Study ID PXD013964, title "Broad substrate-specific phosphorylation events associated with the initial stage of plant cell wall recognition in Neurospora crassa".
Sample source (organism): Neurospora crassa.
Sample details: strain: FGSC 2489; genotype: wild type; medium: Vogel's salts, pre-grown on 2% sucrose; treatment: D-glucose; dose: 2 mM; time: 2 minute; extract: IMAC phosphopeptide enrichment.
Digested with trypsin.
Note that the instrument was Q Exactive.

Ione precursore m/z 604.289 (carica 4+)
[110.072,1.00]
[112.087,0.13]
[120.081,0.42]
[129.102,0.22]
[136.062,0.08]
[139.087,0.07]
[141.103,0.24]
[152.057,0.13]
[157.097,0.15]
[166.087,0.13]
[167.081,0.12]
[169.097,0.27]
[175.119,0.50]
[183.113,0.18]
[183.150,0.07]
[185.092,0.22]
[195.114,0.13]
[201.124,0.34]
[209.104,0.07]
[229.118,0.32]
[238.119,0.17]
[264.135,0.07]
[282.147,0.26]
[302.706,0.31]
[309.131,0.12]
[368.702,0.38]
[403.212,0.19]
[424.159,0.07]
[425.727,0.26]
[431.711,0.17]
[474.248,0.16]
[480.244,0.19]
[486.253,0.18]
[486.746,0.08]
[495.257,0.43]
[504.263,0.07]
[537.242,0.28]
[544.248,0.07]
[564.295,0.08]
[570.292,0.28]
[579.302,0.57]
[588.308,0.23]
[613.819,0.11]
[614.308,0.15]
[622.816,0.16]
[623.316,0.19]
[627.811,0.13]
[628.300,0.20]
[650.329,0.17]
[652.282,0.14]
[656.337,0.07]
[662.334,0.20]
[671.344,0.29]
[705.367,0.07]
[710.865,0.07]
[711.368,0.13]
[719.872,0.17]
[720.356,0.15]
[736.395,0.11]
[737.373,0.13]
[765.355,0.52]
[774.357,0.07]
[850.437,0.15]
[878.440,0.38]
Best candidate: LDLDGHNLPPSPAPSS[Phospho]PHNGRR
Certainty: 85%
Other candidates: none of these, probability 15%
Elemental formula: C99H157N34O35P
Theoretical neutral mass: 2413.1288 Da
Explained intensity: 58%
Bond coverage: 7 of 21
Organism: Neurospora crassa
Measured neutral mass: 2413.127 Da
Residues the ladder does not order: L1-D2, L3-N7, P9-S11, P12-A13, P14-S16, P17-R21
Assignments: 110.072 is immonium H; 112.087 is immonium R-NH3; 141.103 is internal PA-CO; 157.097 is internal PS-CO; 167.081 is internal PS-H2O; 169.097 is internal PA; 175.119 is y1; 185.092 is internal PS; 195.114 is internal PP; 201.124 is a2; 229.118 is b2; 264.135 is internal PPS-H2O; 282.147 is internal PPS; 309.131 is internal GHN; 368.702 is y6²⁺; 403.212 is y7-H3PO4²⁺; 424.159 is internal DGHN; 495.257 is y9-H3PO4²⁺; 544.248 is y9²⁺; 579.302 is y11-H3PO4²⁺; 622.816 is y12-H3PO4²⁺; 623.316 is y12-H3PO4²⁺ 13C; 628.300 is y11²⁺; 671.344 is y13-H3PO4²⁺; 719.872 is y14-H3PO4²⁺; 736.395 is y6; 765.355 is b7; 878.440 is b8